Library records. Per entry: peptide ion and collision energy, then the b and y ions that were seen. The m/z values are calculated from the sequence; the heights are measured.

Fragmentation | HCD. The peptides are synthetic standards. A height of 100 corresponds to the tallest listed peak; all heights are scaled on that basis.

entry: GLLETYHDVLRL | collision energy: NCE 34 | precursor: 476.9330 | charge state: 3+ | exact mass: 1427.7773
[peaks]
132.102/100 <y1>
171.113/22 <b2>
376.724/44 <y6(2+)>
401.287/10 <y3>
458.256/10 <y7(2+)>
500.355/17 <y4>
508.780/12 <y8(2+)>
573.301/22 <y9(2+)>
615.382/43 <y5>
629.843/22 <y10(2+)>
752.441/18 <y6>
915.505/15 <y7>
1016.552/11 <y8>

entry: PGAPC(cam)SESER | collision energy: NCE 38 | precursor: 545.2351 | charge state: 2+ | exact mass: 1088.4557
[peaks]
155.081/75 <b2>
175.119/13 <y1>
226.119/42 <b3>
384.153/2 <y6(2+)>
391.194/8 <y3>
432.679/57 <y7(2+)>
468.198/5 <y8(2+)>
520.236/4 <y4>
607.268/23 <y5>
767.299/30 <y6>
864.352/100 <y7>
935.389/13 <y8>
992.410/44 <y9>

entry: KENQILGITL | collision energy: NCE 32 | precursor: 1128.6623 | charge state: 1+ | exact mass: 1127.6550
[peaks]
233.150/4 <y2>
258.145/6 <b2>
372.188/8 <b3>
500.246/20 <b4>
516.339/3 <y5>
613.330/78 <b5>
726.414/65 <b6>
783.436/55 <b7>
896.520/100 <b8>
997.568/22 <b9>

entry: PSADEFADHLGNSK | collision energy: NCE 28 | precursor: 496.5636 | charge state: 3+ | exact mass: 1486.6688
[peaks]
147.113/7 <y1>
185.092/21 <b2>
234.145/6 <y2>
256.129/3 <b3>
328.180/17 <y6(2+)>
348.188/3 <y3>
371.156/8 <b4>
385.693/7 <y7(2+)>
405.209/24 <y4>
421.212/5 <y8(2+)>
485.699/17 <b9(2+)>
494.746/14 <y9(2+)>
500.199/11 <b5>
518.293/18 <y5>
542.241/5 <b10(2+)>
559.267/13 <y10(2+)>
570.751/2 <b11(2+)>
616.781/20 <y11(2+)>
627.773/4 <b12(2+)>
647.267/4 <b6>
652.299/52 <y12(2+)>
655.352/10 <y6>
671.289/4 <b13(2+)>
695.815/100 <y13(2+)>
770.379/9 <y7>
833.331/7 <b8>
841.416/11 <y8>
988.485/5 <y9>
1117.527/2 <y10>
1232.554/2 <y11>

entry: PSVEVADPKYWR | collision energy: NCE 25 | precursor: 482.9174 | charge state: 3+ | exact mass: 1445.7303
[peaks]
175.119/1 <y1>
185.092/3 <b2>
284.160/2 <b3>
326.682/1 <y4(2+)>
361.198/1 <y2>
375.208/100 <y5(2+)>
413.203/6 <b4>
432.722/1 <y6(2+)>
462.245/1 <b9(2+)>
468.240/1 <y7(2+)>
512.271/5 <b5>
517.775/3 <y8(2+)>
524.262/11 <y3>
543.777/1 <b10(2+)>
582.296/5 <y9(2+)>
583.309/3 <b6>
631.830/8 <y10(2+)>
652.357/3 <y4>
675.346/13 <y11(2+)>
698.336/24 <b7>
749.409/4 <y5>
864.436/1 <y6>
935.473/1 <y7>
1034.542/1 <y8>
1163.584/1 <y9>

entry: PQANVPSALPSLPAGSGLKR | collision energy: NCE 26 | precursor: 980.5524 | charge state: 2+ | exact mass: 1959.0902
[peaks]
175.119/8 <y1>
226.119/12 <b2>
297.156/17 <b3>
411.199/25 <b4>
510.267/100 <b5>
607.320/2 <b6>
725.922/6 <y15(2+)>
765.389/48 <b8>
785.463/27 <y8>
867.997/12 <y18(2+)>
878.473/29 <b9>
932.026/3 <y19(2+)>
1082.632/61 <y11>
1175.642/8 <b12>
1195.716/11 <y12>
1266.753/3 <y13>
1450.838/91 <y15>
1549.906/2 <y16>

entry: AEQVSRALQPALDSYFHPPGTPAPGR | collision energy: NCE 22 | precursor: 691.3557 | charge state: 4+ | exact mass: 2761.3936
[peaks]
201.087/13 <b2>
249.145/2 <y5(2+)>
329.146/11 <b3>
329.193/1 <y3>
336.177/2 <b6(2+)>
371.696/4 <b7(2+)>
425.233/7 <y9(2+)>
428.238/9 <b8(2+)>
492.267/43 <b9(2+)>
493.762/3 <y10(2+)>
497.283/2 <y5>
537.935/1 <y15(3+)>
540.793/6 <b10(2+)>
567.296/3 <y11(2+)>
576.312/11 <b11(2+)>
593.965/68 <y17(3+)>
632.854/5 <b12(2+)>
636.651/4 <y18(3+)>
648.828/3 <y12(2+)>
671.347/2 <b6>
674.346/1 <y19(3+)>
692.344/42 <y13(2+)>
742.384/7 <b7>
749.857/27 <y14(2+)>
750.059/2 <y21(3+)>
752.405/1 <y8>
779.070/15 <y22(3+)>
806.399/28 <y15(2+)>
812.092/15 <y23(3+)>
841.918/7 <y16(2+)>
849.458/13 <y9>
854.779/23 <y24(3+)>
855.468/39 <b8>
890.444/100 <y17(2+)>
954.474/4 <y18(2+)>
983.527/28 <b9>
986.517/1 <y10>
1151.617/1 <b11>

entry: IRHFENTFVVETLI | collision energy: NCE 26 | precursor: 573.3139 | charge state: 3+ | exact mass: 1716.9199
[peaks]
132.102/52 <y1>
245.186/14 <y2>
346.234/2 <y3>
407.251/2 <b3>
449.730/8 <b7(2+)>
523.264/29 <b8(2+)>
554.320/2 <b4>
572.799/100 <b9(2+)>
622.333/56 <b10(2+)>
686.854/66 <b11(2+)>
737.378/63 <b12(2+)>
793.920/6 <b13(2+)>
898.453/4 <b7>
1045.521/8 <b8>
1144.590/17 <b9>

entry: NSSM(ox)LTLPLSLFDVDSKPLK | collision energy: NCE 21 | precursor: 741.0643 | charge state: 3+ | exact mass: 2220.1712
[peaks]
147.113/3 <y1>
202.082/60 <b2>
260.197/1 <y2>
286.692/1 <y5(2+)>
289.114/10 <b3>
357.250/5 <y3>
393.740/1 <y7(2+)>
436.150/19 <b4>
451.253/1 <y8(2+)>
485.345/1 <y4>
524.787/3 <y9(2+)>
549.234/16 <b5>
572.377/3 <y5>
581.329/2 <y10(2+)>
624.845/3 <y11(2+)>
650.281/4 <b6>
687.404/4 <y6>
729.914/56 <y13(2+)>
763.365/6 <b7>
786.456/42 <y14(2+)>
786.472/42 <y7>
836.980/100 <y15(2+)>
893.522/70 <y16(2+)>
901.499/7 <y8>
967.039/49 <y17(2+)>
973.502/2 <b9>
1010.555/66 <y18(2+)>
1038.040/1 <b19(2+)>
1048.567/7 <y9>
1054.071/4 <y19(2+)>
1060.534/5 <b10>
1161.651/1 <y10>
1173.618/1 <b11>
1248.683/2 <y11>
1458.820/4 <y13>